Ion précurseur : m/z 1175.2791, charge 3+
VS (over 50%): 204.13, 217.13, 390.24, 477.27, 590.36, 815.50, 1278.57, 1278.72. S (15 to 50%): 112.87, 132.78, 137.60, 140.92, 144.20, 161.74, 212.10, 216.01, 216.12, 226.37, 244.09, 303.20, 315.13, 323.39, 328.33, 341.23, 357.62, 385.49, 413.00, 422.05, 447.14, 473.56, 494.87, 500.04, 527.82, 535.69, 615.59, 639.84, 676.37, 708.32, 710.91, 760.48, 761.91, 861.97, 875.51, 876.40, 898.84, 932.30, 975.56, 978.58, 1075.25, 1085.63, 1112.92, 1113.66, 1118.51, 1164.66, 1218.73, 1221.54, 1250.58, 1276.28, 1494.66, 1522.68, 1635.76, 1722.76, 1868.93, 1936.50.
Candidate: ALRPTYIYGEGGPFLSASINEALNNNGILSSVGK at M+1 - 25%; else ALRPTYIYGEGGPFLSASINEALNNN(deam)GILSSVGK - 20%; else ALRPTYIYGEGGPFLSASIN(deam)EALNNNGILSSVGK - 5%
Annotated peaks for the first candidate:
| m/z | ion |
|---|---|
| 204.13 | y2 |
| 477.27 | y5 |
| 590.36 | y6 |
| 390.24 | y4 |
| 341.23 | b3 |
| 244.09 | internal-GEG |
| 315.13 | internal-NEA |
| 303.20 | y3 |
| 212.10 | internal-GGP |

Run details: The sample was prepared from Homo sapiens. Experimental condition: clinical group: histologically normal; time: adult; material: adrenal gland; extract: SDS-PAGE gel protein fractionation; method: gel fractionation, LTQ Orbitrap Elite; fraction: 16. Fragmented by HCD.